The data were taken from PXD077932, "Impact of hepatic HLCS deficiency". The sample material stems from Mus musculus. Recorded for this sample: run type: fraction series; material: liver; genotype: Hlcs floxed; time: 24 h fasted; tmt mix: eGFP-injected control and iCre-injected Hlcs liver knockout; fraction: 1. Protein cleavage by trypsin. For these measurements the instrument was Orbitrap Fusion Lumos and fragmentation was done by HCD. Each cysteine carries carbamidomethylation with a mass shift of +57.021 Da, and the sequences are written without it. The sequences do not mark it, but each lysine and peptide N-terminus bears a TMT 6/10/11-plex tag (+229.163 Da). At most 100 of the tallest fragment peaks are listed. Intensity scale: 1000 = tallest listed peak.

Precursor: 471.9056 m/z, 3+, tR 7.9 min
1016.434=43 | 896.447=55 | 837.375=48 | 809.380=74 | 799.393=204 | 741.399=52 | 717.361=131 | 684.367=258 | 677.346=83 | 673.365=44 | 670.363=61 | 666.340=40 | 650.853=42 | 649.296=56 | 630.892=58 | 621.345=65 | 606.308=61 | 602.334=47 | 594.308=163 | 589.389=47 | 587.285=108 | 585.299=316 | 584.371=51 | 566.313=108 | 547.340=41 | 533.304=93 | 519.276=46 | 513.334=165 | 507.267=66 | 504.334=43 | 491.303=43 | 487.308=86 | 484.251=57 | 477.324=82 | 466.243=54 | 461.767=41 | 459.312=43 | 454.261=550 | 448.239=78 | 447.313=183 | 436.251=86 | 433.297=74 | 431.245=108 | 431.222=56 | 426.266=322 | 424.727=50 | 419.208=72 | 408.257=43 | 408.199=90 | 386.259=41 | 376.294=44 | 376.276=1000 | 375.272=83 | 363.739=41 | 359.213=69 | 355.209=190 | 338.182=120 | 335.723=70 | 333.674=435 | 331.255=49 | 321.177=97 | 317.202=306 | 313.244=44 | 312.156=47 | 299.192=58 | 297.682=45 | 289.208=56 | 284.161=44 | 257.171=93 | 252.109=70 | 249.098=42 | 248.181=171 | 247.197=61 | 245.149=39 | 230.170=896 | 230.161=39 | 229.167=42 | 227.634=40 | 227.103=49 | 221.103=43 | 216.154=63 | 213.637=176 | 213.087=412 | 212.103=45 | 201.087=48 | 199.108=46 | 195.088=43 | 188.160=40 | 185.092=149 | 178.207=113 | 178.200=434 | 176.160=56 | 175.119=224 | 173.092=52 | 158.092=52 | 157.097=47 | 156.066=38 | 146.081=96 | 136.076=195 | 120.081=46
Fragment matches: 175.119: y1 +R, 419.208: y3 +PM[Oxidation], 649.296: y5 +TE, 317.202: b1 +S, 454.261: b2 +H, 227.634: b2++, 666.340: b4 +PD, 333.674: b4++, 158.092: y1-NH3, 355.209: y3-CH4SO, 484.251: y4-CH4SO, 585.299: y5-CH4SO, 684.367: y6-CH4SO, 799.393: y7-CH4SO, 896.447: y8-CH4SO, 436.251: b2-H2O, 533.304: b3-H2O, 424.727: b6-H2O++, 289.208: a1, 426.266: a2, 312.156: int(PDV), 230.170: whole tag
Interpretation: SHPDVTEPM[Oxidation]R (fairly confident, 95%)
Molecular formula: C56[13C]4H97N16[15N]O20S
Precursor error: +2.0 ppm
Matched intensity: 38%
Bonds covered: 6 of 9
Source protein: Ral GTPase-activating protein subunit alpha-2 (Ralgapa2, A3KGS3)
Protein positions: 701-710
Taxon: Mus musculus
Precursor neutral mass: 1412.695 Da